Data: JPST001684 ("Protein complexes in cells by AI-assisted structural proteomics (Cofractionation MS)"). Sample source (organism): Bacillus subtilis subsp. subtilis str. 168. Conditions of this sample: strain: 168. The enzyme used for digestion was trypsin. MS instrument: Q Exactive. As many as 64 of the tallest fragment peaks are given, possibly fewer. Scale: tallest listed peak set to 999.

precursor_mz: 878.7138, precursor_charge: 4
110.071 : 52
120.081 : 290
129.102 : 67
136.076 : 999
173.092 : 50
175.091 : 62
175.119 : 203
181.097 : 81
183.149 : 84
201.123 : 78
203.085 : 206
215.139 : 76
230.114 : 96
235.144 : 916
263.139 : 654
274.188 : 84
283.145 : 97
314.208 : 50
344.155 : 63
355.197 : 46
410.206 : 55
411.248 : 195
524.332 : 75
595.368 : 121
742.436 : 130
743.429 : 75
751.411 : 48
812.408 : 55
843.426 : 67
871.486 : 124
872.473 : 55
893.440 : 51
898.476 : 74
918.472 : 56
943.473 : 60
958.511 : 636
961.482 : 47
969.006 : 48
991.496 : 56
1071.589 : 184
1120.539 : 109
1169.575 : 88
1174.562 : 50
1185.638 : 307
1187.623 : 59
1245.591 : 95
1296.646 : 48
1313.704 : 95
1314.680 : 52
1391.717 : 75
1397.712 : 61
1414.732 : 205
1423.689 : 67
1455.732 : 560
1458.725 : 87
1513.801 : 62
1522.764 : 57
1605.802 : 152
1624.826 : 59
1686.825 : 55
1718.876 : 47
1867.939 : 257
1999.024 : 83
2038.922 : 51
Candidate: VYFSEVSPRPHDTGLVTLVTQNLSEFALHVR
Conf.: very strong, 99%
Alternatives: none close
Modified residues: none; Molecular formula: C159H247N43O47; Calculated mass: 3510.8260 Da; Matched intensity: 69%; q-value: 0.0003; Source protein: Formate-dependent phosphoribosylglycinamide formyltransferase (purT, P39771); Location: 267-297; Protein's organism: Bacillus subtilis; Observed mass: 3510.826 Da
Peak annotations: H immonium (110.071) | F immonium (120.081) | Y immonium (136.076) | y1 (175.119) | VT internal (201.123) | TL internal (215.139) | TQ internal (230.114) | a2 (235.144) | b2 (263.139) | y2 (274.188) | LVT internal (314.208) | TQN internal (344.155) | b3 (410.206) | y3 (411.248) | y4 (524.332) | y5 (595.368) | y6 (742.436) | b15²⁺ (843.426) | y7 (871.486) | b17²⁺ (943.473) | y8 (958.511) | b18-NH3²⁺ (991.496) | y9 (1071.589) | y10 (1185.638) | y11 (1313.704) | y12-NH3 (1397.712) | y12 (1414.732) | y13 (1513.801) | b17-H2O (1867.939) | b18 (1999.024)